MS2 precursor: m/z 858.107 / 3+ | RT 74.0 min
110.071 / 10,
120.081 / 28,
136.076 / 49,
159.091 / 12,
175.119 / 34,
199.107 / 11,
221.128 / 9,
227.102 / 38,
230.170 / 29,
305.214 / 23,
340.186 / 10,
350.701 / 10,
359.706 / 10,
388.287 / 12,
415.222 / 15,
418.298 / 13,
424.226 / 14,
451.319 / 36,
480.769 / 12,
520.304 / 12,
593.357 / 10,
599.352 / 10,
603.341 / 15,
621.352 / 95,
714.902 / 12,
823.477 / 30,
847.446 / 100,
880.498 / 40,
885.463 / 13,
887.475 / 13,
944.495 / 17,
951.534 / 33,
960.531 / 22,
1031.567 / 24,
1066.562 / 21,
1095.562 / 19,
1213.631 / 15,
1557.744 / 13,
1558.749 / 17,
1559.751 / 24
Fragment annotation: immonium F = 120.081; immonium Y = 136.076; y1 = 175.119; int. TP = 199.107; int. PE = 227.102; whole tag = 305.214; int. PEI = 340.186; b3 = 520.304; a4 = 593.357; b4-H2O = 603.341; b4 = 621.352; y8-CH4SO = 823.477; b6 = 847.446; y9-CH4SO = 880.498; y8 = 887.475; y9 = 944.495; y10-CH4SO = 951.534; b7 = 960.531; b8 = 1031.567; y11-CH4SO = 1066.562; y12-CH4SO = 1213.631
Proposed peptides:
#1 [TMTpro]-SAGTPEIAYTFDAGPNAVM[Oxidation]IAR 0.90
Elemental formula: C107[13C]7H179N27[15N]2O36S
Matched intensity: 69%
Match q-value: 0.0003
From protein: Diphosphomevalonate decarboxylase MVD1, peroxisomal (MVD1, O23722)
Location: 299-320
Taxon: Arabidopsis thaliana
Measured neutral mass: 2571.299 Da

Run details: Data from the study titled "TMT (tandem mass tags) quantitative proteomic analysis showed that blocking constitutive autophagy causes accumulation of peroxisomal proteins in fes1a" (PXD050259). Biological source: Arabidopsis thaliana. The sample: material: seedlings; medium: MS solid medium. Digestion of the proteins employed trypsin. Acquired on Q Exactive HF with HCD.